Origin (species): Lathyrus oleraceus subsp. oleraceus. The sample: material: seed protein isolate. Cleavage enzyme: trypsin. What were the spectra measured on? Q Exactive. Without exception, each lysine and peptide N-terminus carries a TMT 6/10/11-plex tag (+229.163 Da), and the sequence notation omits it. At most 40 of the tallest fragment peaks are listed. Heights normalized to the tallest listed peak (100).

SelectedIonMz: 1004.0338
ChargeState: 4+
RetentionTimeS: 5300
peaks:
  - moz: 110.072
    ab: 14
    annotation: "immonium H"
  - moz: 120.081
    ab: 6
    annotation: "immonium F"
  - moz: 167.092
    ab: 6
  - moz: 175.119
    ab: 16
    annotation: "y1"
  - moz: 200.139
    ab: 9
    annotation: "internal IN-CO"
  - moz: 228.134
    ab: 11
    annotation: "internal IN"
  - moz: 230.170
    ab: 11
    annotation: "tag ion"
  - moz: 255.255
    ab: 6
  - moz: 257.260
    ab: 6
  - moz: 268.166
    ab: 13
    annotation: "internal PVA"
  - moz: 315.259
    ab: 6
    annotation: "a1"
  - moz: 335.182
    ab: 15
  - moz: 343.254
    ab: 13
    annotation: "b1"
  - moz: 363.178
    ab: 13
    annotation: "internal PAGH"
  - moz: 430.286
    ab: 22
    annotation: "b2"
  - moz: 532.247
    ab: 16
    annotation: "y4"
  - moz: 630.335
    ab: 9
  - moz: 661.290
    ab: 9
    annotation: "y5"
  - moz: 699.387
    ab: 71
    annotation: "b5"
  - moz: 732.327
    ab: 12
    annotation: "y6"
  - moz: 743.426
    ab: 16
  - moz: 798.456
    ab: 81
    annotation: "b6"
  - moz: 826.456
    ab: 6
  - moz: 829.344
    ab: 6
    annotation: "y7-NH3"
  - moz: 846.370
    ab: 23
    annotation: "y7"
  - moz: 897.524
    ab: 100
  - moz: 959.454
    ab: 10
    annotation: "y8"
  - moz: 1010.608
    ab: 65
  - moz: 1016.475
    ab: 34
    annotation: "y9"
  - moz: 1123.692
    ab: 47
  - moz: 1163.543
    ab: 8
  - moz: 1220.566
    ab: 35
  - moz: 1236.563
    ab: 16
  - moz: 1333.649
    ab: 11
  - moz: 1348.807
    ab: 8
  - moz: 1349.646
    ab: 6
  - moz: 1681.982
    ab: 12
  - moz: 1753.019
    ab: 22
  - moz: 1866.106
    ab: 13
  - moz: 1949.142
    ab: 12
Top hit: LSPGDVFVIPAGHPVAINASSDLNLIGLGINAENNER (prob. 0.85); else LSPGDVVFIPAGHPVAINASSDLNLIGLGINAENNER (prob. 0.05)
The order of two neighbouring residues is in doubt.
Modifications: only the fixed ones
Precursor error: -4.0 ppm
Explained intensity: 49%
Bonds covered: 11 of 36
Source protein: Provicilin (P02854)
Protein positions: 342-378
Neutral mass: 4012.106 Da